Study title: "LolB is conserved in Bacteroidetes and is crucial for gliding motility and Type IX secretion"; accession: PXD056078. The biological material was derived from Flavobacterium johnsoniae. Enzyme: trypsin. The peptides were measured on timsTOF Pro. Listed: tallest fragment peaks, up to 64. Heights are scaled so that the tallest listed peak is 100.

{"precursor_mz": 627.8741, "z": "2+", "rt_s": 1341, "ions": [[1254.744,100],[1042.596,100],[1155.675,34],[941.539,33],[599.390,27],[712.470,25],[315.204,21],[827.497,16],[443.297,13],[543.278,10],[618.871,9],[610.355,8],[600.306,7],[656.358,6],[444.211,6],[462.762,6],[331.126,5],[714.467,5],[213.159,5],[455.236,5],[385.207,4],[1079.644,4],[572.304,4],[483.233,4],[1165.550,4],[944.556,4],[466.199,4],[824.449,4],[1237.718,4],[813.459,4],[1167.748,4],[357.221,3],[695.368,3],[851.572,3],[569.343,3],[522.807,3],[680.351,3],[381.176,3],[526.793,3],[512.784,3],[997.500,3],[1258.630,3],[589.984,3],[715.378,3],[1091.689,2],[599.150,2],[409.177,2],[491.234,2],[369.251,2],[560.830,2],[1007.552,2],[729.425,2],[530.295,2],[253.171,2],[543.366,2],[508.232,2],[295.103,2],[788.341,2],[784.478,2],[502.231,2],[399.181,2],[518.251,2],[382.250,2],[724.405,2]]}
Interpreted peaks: {"213.159": "b(2)", "315.204": "y(3)", "331.126": "int(TND)", "385.207": "int(DLGV)", "443.297": "y(4)", "444.211": "int(LTND)", "462.762": "y(9)-NH3²⁺", "512.784": "y(10)-H2O²⁺", "543.278": "b(5)", "569.343": "y(11)-H2O²⁺", "599.390": "y(6)", "618.871": "precursor-H2O²⁺", "656.358": "b(6)", "695.368": "b(7)-H2O", "712.470": "y(7)", "827.497": "y(8)", "941.539": "y(9)", "1042.596": "y(10)", "1155.675": "y(11)", "1254.744": "precursor"}
Top candidate: VLTNDLGVKPAK
Reliability: 0.75